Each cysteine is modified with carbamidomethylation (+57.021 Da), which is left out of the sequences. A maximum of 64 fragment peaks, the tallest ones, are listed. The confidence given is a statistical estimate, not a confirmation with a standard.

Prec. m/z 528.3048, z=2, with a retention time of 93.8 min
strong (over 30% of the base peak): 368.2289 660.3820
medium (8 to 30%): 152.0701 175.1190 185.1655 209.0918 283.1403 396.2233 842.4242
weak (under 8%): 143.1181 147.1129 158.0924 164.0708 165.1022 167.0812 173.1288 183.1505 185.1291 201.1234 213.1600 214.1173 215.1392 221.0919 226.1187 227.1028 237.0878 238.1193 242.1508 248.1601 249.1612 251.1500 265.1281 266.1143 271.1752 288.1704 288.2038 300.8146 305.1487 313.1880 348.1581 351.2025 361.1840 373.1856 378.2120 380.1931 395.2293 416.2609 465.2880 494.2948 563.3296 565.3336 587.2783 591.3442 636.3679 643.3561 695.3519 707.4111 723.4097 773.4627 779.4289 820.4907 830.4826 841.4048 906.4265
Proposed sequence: KN(-nh3)GIPFQLR
Estimated confidence: 0.55
Alternative assignments: another sequence or form, probability 0.45
Peak labels:
y1-NH3	158.0924
y1	175.1190
b2-NH3	209.0918
b2	226.1187
QL internal	242.1508
b3-H2O	265.1281
b3-NH3	266.1143
y2-NH3	271.1752
b3	283.1403
y2	288.2038
a4	368.2289
PFQ internal	373.1856
b4-H2O	378.2120
b4	396.2233
y3	416.2609
y4	563.3296
y5-NH3	643.3561
y5	660.3820
y6	773.4627
y7	830.4826

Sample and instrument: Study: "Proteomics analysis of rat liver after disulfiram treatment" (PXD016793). The sample comes from Rattus norvegicus. Experimental condition: strain: Sprague-Dawley; material: liver; treatment: disulfiram; dose: 100 mg/kg body weight; medium: standard diet; time: 12 weeks. Proteolytic enzyme: trypsin. Run on Q Exactive, fragmented with HCD.